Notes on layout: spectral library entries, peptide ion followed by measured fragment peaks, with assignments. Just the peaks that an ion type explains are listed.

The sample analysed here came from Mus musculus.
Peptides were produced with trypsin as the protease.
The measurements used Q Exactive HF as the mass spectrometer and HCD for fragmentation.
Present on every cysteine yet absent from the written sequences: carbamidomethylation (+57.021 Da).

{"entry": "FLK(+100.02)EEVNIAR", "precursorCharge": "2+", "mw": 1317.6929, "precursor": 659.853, "x": [120.081, 233.165, 830.434, 175.119, 701.395, 1058.549, 246.156, 572.351, 473.282, 261.159, 358.159, 489.270, 529.776], "ab": [100, 80, 75, 48, 37, 34, 21, 21, 17, 17, 13, 13, 12], "ion": ["immonium F", "a2", "y7", "y1", "y6", "y8", "y2", "y5", "y4", "b2", "int(EEV)", "b3", "y8++"]}
Confidence: 0.99